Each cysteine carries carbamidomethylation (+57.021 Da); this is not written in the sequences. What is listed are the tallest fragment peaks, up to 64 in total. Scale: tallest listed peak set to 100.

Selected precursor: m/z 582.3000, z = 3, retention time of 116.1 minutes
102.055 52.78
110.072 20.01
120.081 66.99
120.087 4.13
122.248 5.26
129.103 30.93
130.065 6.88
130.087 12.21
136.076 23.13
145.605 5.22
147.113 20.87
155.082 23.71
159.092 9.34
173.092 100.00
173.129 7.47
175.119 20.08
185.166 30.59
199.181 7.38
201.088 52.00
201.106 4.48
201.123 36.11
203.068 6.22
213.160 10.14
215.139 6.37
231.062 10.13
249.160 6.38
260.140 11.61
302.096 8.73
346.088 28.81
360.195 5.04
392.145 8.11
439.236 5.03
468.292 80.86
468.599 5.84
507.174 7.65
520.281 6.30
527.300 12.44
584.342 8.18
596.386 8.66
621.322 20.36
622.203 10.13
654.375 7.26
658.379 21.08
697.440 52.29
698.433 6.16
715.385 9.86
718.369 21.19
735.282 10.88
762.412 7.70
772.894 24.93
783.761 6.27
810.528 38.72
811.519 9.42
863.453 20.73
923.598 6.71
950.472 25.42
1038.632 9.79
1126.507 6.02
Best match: AEDN[Deamidated]FEDIITKPPVR
Certainty: confident, 98%
Molecular formula: C77H121N19O27
Calculated mass: 1743.8679 Da
Precursor error: +5.9 ppm
Bonds covered: 10 of 14
Organism: Homo sapiens
Measured neutral mass: 1743.878 Da
Order taken from the database: A1-E2, N4-F5, P12-V14
Peak annotations: y1 175.119; y4 468.292; y5 596.386; y6 697.440; y7 810.528; y8 923.598; y9 1038.632; y10++ 584.342; y12++ 715.385; y13++ 772.894; b2 201.088; a2 173.092; DN[Deamidated]-CO internal 203.068; IT internal 215.139; DN[Deamidated] internal 231.062; N[Deamidated]FE internal 392.145; EDN[Deamidated]F internal 507.174; Imm-E 102.055; Imm-F 120.081

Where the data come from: Organism of origin: Homo sapiens. Sample details: material: cell line. Digestion enzyme: trypsin. Fragmented using HCD.